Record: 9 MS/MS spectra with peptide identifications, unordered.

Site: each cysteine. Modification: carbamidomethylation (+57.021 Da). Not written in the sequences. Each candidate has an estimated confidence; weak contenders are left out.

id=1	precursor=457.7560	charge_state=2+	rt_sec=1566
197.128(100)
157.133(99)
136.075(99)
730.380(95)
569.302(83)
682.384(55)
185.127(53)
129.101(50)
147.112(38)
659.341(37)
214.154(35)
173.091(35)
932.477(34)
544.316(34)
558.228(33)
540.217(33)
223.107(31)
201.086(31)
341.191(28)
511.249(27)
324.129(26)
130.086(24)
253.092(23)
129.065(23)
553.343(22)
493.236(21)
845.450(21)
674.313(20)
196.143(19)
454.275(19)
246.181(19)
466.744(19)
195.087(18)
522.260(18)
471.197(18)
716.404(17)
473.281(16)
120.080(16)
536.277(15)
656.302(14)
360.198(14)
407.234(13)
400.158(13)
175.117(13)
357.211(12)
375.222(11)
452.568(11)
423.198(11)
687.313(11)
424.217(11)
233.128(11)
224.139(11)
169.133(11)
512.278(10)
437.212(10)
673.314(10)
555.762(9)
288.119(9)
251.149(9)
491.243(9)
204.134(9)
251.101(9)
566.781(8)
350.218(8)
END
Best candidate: ALADALANR (99%)
Formula: C38H67N13O13; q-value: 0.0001; Source protein: ANK_REP_REGION domain-containing protein (CELE_W05H9.4, Q86MI9); Protein positions: 281-289
Fragment matches:
157.133: a2
730.380: y7
185.127: b2
659.341: y6
544.316: y5
473.281: y4
360.198: y3
175.117: y1
424.217: b5-H2O

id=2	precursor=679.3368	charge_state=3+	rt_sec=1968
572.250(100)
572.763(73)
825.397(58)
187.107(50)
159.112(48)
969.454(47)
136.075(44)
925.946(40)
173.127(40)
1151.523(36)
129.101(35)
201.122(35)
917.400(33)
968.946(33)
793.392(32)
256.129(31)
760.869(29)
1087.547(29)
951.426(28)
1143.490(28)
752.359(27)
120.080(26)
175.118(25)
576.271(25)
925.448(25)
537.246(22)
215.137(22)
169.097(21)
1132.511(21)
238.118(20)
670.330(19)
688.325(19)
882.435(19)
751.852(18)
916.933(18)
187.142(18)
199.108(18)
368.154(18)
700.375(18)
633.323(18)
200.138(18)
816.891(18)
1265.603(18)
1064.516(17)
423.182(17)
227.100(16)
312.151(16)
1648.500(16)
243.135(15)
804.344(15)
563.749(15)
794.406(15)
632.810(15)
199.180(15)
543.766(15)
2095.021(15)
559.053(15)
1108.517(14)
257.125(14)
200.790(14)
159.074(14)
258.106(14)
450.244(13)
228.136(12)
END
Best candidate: VSSLEQQLSLEEQDKM(ox)R (99%)
Formula: C83H142N24O33S; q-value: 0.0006; Source protein: Non-muscle myosin heavy chain II (nmy-2, Q22869); Protein positions: 1830-1846
Fragment matches:
825.397: y13²⁺
187.107: b2
159.112: a2
925.946: y15²⁺+i
1151.523: y9
793.392: y13-CH4SO²⁺
256.129: b3-H2O
760.869: y12²⁺
951.426: y7
752.359: y12-NH3²⁺
175.118: y1
576.271: y9²⁺
925.448: y15²⁺
169.097: b2-H2O
688.325: y11-NH3²⁺
916.933: y15-NH3²⁺
632.810: y10²⁺
450.244: y3

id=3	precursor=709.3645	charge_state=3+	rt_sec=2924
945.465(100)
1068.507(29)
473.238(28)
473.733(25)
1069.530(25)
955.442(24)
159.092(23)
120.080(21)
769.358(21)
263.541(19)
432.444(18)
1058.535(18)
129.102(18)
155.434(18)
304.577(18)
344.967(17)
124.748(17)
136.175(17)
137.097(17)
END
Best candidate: KNWNPEWIIPTQESIDR (90%)
Formula: C96H144N26O29; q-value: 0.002; Source protein: Proteasome activator complex subunit 4 (C14C10.5, Q17971); Protein positions: 813-829
Fragment matches:
945.465: y8
1068.507: b8
473.238: y8²⁺
955.442: b7
159.092: immonium W
769.358: b6
1058.535: y9

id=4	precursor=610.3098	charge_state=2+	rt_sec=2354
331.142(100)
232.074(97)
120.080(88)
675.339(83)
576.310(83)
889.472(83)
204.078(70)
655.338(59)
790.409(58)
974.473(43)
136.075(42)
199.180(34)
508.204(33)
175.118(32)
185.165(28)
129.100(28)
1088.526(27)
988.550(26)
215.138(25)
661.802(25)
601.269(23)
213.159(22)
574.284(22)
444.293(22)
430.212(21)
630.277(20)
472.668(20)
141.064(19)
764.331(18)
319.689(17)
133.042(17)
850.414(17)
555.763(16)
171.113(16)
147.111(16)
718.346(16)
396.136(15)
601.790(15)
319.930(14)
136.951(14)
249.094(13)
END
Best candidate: CAVVDVPFGGAK (90%)
Formula: C54H86N14O16S; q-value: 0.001; Source protein: Glutamate dehydrogenase (gdh-1, Q23621); Protein positions: 150-161
Fragment matches:
331.142: b3
232.074: b2
120.080: immonium F
576.310: y6
889.472: y9
204.078: a2
790.409: y8
129.100: y1-H2O
988.550: y10
430.212: b4
133.042: a1
171.113: internal-AV
147.111: y1
601.790: parent-NH3²⁺

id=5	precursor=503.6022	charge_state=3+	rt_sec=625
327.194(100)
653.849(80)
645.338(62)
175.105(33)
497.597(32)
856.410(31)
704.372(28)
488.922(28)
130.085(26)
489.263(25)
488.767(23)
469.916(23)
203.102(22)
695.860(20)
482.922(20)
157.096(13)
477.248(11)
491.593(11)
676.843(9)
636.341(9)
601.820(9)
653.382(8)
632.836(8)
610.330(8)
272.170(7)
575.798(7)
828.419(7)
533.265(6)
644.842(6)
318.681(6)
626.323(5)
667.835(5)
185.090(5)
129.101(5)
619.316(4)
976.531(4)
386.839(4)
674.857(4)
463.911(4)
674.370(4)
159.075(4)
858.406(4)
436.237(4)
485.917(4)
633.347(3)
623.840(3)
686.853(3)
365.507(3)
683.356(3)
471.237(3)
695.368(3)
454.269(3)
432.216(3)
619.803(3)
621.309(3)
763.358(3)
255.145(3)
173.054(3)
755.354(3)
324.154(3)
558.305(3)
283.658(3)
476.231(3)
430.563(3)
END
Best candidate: TTSSRPPEPQRPR (99%)
Formula: C62H105N23O21; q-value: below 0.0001; Source protein: Transcription termination factor 2 (CELE_F54E12.2, G5EEW5); Protein positions: 281-293
Fragment matches:
327.194: y5²⁺
653.849: y11²⁺
645.338: y11-NH3²⁺
175.105: a2
497.597: parent-H2O³⁺
856.410: b8
704.372: y12²⁺
488.767: y8²⁺
469.916: y12³⁺
203.102: b2
695.860: y12-NH3²⁺
601.820: y10-NH3²⁺
653.382: y5
610.330: y10²⁺
272.170: y2
828.419: a8
533.265: b5
644.842: y11-H2O²⁺
318.681: y5-NH3²⁺
667.835: b12²⁺
185.090: b2-H2O
619.316: b11²⁺
976.531: y8
436.237: y11³⁺
695.368: y12-H2O²⁺
432.216: internal-TSSR
255.145: y2-NH3
324.154: internal-PPE
558.305: y9-NH3²⁺

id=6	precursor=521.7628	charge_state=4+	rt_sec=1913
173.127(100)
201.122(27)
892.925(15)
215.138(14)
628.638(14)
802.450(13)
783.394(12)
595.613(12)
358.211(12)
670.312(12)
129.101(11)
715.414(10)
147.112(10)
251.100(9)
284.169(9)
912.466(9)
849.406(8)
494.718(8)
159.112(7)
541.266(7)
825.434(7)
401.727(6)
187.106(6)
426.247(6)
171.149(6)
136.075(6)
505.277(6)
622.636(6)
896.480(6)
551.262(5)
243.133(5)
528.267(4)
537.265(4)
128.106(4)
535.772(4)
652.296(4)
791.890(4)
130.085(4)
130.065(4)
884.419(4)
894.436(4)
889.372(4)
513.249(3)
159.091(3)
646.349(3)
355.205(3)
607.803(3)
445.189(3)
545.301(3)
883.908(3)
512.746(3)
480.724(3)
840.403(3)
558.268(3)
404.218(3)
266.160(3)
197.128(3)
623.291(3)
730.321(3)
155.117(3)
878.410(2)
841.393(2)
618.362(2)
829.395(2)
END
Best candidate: TVVSDEKYHELLEDAAHK (99%)
Formula: C91H142N24O32; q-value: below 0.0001; Source protein: Clustered mitochondria protein homolog (clu-1, P34466); Protein positions: 509-526
Fragment matches:
173.127: a2
201.122: b2
892.925: y15²⁺
215.138: internal-EL-CO
628.638: y16³⁺
783.394: y7
595.613: y15³⁺
670.312: y6
129.101: y1-H2O
147.112: y1
284.169: y2
849.406: y14²⁺
159.112: internal-VS-CO
541.266: y5
187.106: internal-VS
426.247: y4
136.075: immonium Y
896.480: y8
243.133: internal-EL
528.267: y13³⁺
652.296: y6-H2O
791.890: y13²⁺
130.085: y1-NH3
884.419: y15-NH3²⁺
355.205: y3
883.908: y15-H2O²⁺
840.403: y14-H2O²⁺
558.268: internal-EKYH
266.160: y2-H2O

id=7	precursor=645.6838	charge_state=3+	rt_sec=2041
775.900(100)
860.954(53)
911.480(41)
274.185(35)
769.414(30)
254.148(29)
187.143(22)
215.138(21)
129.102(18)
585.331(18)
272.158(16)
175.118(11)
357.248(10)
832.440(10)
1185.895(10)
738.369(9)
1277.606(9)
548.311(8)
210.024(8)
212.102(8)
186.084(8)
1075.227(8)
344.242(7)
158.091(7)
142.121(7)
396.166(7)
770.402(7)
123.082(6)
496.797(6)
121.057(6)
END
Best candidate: ITGLPNRPGGIDQVQDVR (90%)
Formula: C82H139N27O27; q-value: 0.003; Source protein: Mediator of RNA polymerase II transcription subunit 4 (mdt-4, Q23523); Protein positions: 287-304
Fragment matches:
775.900: y14²⁺
860.954: y16²⁺
911.480: y17²⁺
274.185: y2
254.148: b3-H2O
187.143: a2
215.138: b2
272.158: b3
175.118: y1
832.440: y15²⁺
212.102: internal-PN
158.091: y1-NH3

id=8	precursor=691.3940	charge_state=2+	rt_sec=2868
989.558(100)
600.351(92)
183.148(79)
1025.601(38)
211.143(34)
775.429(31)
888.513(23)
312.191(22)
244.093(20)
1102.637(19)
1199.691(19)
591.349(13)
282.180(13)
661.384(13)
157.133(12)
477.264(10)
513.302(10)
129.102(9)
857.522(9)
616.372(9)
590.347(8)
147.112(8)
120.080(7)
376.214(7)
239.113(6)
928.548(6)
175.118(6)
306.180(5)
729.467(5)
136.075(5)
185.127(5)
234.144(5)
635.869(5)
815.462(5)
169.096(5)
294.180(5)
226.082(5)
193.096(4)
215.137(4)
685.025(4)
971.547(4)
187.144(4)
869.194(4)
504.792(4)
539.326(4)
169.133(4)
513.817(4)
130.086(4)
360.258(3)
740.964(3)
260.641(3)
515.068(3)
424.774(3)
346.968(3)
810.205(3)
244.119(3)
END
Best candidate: ENLPAQLTQIVR (99%)
Formula: C60H104N18O19; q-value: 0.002; Source protein: Tat-binding homolog 7 (lex-1, P54816); Protein positions: 1252-1263
Fragment matches:
1025.601: y9
244.093: b2
513.302: y9²⁺
857.522: y7
616.372: y5
928.548: y8
175.118: y1
729.467: y6
226.082: b2-H2O
504.792: y9-NH3²⁺

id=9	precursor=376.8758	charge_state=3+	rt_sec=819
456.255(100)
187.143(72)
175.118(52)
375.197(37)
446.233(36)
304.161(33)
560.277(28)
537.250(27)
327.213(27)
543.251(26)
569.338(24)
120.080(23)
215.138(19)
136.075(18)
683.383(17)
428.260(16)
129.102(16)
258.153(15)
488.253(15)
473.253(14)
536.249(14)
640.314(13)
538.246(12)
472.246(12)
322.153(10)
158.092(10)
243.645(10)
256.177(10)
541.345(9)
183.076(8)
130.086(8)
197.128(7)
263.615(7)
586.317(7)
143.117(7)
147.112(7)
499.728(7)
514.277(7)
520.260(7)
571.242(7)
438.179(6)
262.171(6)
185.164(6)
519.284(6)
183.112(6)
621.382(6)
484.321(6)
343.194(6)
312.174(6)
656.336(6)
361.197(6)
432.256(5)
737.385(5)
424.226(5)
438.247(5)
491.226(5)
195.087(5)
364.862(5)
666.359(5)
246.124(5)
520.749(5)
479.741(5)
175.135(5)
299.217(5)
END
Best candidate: RVAELNAAER (99%)
Formula: C46H81N17O16; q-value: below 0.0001; Source protein: Helicase ATP-binding domain-containing protein (drh-3, Q93413); Protein positions: 920-929
Fragment matches:
456.255: b4
175.118: y1
375.197: y3
446.233: y4
304.161: y2
560.277: y5
327.213: b3
543.251: y5-NH3
569.338: b5
120.080: b2-NH3²⁺
683.383: b6
428.260: a4
158.092: y1-NH3
256.177: b2
541.345: a5
656.336: y6-NH3
737.385: b7-NH3
438.247: b4-H2O
666.359: b6-NH3
299.217: a3

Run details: Species: Caenorhabditis elegans. Embryo extracts incubated with GFP-Trap beads, washed, boiled in SDS buffer, SDS-PAGE and in-gel digestion; nanoLC (C18, 73-min gradient) on Orbitrap Exploris 480 with FAIMS Pro (CV -45/-65), DDA, label-free quantification. The sample: material: embryos; treatment: heat stress (26 °C); extract: GFP-Trap immunoprecipitation. The protein sample was treated with trypsin for digestion. Tandem mass spectra were obtained on Orbitrap Exploris 480 by means of HCD fragmentation.